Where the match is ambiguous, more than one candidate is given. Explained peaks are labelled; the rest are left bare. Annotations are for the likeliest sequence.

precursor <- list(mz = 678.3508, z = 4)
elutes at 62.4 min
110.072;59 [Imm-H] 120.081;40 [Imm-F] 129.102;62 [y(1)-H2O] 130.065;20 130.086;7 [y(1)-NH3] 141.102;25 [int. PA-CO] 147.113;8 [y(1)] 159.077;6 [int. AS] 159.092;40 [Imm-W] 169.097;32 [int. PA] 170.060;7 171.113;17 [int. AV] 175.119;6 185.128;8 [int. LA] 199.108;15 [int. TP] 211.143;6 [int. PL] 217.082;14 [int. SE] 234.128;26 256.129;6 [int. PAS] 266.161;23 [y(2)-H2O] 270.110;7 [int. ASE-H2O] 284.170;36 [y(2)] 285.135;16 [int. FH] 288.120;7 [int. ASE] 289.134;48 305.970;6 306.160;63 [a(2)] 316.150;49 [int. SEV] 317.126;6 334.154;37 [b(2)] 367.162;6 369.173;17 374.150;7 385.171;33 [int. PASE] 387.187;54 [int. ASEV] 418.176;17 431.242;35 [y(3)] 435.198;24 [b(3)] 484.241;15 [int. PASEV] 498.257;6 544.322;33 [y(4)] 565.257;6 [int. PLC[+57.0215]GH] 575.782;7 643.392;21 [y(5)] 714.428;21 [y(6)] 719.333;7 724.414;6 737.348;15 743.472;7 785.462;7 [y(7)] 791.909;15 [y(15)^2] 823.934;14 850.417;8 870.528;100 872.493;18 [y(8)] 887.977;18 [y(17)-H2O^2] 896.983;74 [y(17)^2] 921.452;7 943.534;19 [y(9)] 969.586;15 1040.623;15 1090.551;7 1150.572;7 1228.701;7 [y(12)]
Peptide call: WFTPASEVPLC[+57.0215]GHATLASAAVLFHK, firm, 99%
Modified residues: carbamidomethylation on C11
Matched intensity: 72%
From protein: Phenazine biosynthesis-like domain-containing protein (PBLD, P30039)
Residues: 69-93
Taxon: Homo sapiens
Neutral mass: 2709.374 Da

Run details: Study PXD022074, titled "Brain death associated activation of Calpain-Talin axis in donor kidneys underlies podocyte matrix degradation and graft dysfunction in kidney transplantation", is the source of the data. Source species: Homo sapiens. The sample: run type: fraction series; material: kidney cortex biopsy, pooled; fraction: gel slice 17. The digestion used trypsin. The mass spectrometer used for acquisition was Q Exactive HF.